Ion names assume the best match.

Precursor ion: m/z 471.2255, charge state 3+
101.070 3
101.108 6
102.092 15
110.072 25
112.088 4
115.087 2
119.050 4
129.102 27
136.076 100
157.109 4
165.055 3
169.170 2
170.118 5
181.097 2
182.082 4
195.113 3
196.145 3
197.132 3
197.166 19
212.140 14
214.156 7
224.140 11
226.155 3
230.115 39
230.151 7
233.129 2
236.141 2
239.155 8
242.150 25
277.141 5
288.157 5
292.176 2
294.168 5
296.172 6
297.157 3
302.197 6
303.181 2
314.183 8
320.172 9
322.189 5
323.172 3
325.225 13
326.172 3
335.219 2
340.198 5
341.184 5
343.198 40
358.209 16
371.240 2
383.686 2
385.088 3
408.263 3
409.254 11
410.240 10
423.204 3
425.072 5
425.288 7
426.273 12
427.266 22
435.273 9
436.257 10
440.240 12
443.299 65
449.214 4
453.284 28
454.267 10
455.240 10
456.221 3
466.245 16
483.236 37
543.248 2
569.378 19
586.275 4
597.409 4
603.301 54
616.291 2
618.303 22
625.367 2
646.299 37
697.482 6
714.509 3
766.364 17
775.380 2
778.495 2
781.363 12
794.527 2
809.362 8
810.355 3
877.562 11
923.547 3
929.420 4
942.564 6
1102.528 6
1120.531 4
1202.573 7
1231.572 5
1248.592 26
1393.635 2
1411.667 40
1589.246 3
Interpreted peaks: 101.070 is Imm-Q; 110.072 is Imm-H; 112.088 is Imm-R-NH3; 136.076 is Imm-Y; 182.082 is y1; 292.176 is a2; 320.172 is b2; 383.686 is y5^2; 449.214 is y3-NH3; 455.240 is a3; 466.245 is y3; 483.236 is b3; 543.248 is b7-NH3^2; 586.275 is y4-NH3; 603.301 is y4; 618.303 is a4; 646.299 is b4; 766.364 is y5; 781.363 is a5; 809.362 is b5; 929.420 is y6; 1102.528 is b7
Possible identities: {"RYYYYHRQY": "very high"}
Modified residues: none
Theoretical neutral mass: 1410.6469 Da
Error: +5.5 ppm
Protein: NADH dehydrogenase [ubiquinone] 1 beta subcomplex subunit 10 (NDUFB10, O96000)
Protein positions: 54-62
Protein's organism: Homo sapiens
Neutral mass: 1410.655 Da

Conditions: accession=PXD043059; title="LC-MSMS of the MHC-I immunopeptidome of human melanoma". In terms of species, the sample is from Homo sapiens. The sample: extract: MHC class I immunoprecipitated peptides. These peptides were analyzed without prior protease digestion. Which instrument? orbitrap.